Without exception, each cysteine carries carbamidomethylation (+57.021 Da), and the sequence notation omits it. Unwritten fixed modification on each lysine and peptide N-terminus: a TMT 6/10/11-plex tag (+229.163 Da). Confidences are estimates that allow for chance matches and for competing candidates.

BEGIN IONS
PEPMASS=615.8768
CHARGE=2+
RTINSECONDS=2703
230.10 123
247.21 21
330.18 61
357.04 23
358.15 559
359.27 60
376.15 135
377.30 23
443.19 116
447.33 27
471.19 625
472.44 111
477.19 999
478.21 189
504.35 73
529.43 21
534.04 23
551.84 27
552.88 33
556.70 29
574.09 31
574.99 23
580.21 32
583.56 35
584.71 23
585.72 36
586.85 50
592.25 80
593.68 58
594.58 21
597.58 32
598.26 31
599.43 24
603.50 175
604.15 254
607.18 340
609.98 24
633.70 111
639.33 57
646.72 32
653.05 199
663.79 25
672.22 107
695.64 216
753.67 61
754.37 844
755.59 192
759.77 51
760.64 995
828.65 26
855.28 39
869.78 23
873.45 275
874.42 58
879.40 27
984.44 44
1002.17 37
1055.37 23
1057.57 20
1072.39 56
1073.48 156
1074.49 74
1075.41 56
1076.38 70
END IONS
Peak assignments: y1 +K at 376.15, y2 +T at 477.19, y3 +D at 592.25, y6 +LPA at 873.45, b1 +Q at 358.15, b2 +L at 471.19, b4 +PA at 639.33, b5 +D at 754.37, a1 at 330.18, a2 at 443.19, precursor-H2O++ at 607.18, b1 isotope at 359.27, y1 isotope at 377.30, y2 isotope at 478.21, y6 isotope at 874.42
Sequences that fit:
  QLPADTK (prob. 99%)
Modified residues: only the fixed ones
Precursor mass error: +0.4 ppm
Share of listed intensity explained: 52%
Precursor neutral mass: 1229.739 Da
Order taken from the database: P3-A4

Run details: Species in the dataset: Homo sapiens and Mus musculus. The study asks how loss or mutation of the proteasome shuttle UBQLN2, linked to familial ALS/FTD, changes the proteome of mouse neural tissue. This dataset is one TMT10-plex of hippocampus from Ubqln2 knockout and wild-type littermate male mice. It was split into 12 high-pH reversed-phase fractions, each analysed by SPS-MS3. For digestion, trypsin was used. The experiment used CID for fragmentation. Fragment masses are of low resolution, good to about 0.5 m/z.